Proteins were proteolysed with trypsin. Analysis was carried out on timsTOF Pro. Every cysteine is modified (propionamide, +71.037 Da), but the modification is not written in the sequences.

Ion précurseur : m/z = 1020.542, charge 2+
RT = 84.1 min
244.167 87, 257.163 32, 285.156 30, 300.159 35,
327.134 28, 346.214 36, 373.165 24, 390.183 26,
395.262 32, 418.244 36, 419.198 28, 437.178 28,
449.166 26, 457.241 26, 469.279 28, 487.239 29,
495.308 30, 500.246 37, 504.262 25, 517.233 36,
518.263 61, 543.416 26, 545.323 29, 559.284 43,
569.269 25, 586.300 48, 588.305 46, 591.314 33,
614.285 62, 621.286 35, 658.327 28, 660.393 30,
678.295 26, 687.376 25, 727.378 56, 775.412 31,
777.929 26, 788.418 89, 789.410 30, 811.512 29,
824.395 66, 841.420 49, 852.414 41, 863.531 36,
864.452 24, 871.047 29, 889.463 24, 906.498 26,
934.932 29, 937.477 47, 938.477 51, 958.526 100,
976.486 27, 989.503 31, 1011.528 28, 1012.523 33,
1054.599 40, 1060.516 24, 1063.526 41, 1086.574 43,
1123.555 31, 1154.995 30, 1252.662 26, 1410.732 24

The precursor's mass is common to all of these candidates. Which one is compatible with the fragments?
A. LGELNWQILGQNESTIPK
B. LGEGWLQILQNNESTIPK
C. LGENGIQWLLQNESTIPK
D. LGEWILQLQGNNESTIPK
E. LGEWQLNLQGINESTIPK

Pick E, LGEWQLNLQGINESTIPK. Looking at matched b and y ions, we get 7 for A, 5 for B, 6 for C, 6 for D and 11 for E.

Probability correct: 99%
Matched peaks:
mz,ion
244.167,y2
285.156,int GIN
300.159,b3
469.279,int QLNL
545.323,y5
586.300,a5
614.285,b5
727.378,b6
777.929,y14^2
788.418,y7
824.395,b7-NH3
841.420,b7
937.477,b8-NH3
938.477,b8-NH3 isotope
958.526,y9
1011.528,precursor-H2O^2
1086.574,y10
1252.662,b11